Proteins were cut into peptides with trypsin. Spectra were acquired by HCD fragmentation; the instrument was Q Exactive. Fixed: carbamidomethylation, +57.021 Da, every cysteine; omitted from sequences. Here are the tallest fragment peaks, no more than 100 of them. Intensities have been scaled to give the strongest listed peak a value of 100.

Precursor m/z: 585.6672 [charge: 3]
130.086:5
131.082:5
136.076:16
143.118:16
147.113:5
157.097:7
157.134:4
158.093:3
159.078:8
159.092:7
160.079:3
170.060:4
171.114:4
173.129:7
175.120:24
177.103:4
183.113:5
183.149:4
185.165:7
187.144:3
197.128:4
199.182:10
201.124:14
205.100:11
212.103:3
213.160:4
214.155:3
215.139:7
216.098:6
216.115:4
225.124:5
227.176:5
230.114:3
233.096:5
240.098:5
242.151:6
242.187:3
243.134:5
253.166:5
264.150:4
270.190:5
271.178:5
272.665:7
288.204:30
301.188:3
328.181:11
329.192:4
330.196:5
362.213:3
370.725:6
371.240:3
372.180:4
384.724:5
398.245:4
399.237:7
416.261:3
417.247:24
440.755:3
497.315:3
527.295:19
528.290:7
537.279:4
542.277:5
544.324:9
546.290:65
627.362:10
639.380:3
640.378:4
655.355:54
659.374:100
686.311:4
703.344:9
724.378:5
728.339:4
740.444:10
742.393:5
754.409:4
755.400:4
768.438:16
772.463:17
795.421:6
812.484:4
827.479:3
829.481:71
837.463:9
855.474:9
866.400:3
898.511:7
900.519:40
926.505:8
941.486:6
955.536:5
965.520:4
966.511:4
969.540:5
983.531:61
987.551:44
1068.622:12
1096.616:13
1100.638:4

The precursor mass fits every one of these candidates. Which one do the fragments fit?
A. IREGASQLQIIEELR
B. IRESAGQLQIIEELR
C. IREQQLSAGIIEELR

Candidate C: IREQQLSAGIIEELR.

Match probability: 99%
Ion assignments: y(1) (175.120), y(2) (288.204), y(3) (417.247), y(4) (546.290), y(5) (659.374), y(6) (772.463), y(7) (829.481), y(8) (900.519), y(9) (987.551), y(10) (1100.638), b(3) (399.237), b(4) (527.295), b(4)++ (264.150), b(5) (655.355), b(5)++ (328.181), b(6) (768.438), b(6)++ (384.724), b(7) (855.474), b(8) (926.505), b(9) (983.531), b(10) (1096.616), y(1)-NH3 (158.093), y(2)-NH3 (271.178), y(9)-H2O (969.540), b(2)-NH3 (253.166), b(7)-H2O (837.463), b(9)-H2O (965.520), b(9)-NH3 (966.511), a(3) (371.240), a(5) (627.362), a(6) (740.444), a(7) (827.479), a(8) (898.511), a(9) (955.536), a(10) (1068.622), internal-SA-CO (131.082), internal-GI-CO (143.118), internal-SA (159.078), internal-GI (171.114), internal-LS-CO (173.129), internal-LS-H2O (183.113), internal-II-CO (199.182), internal-LS (201.124), internal-QL-CO (214.155), internal-IE-CO (215.139), internal-SAG (216.098), internal-IE-H2O (225.124), internal-II (227.176), internal-QL (242.151), internal-IE (243.134), internal-IEE (372.180)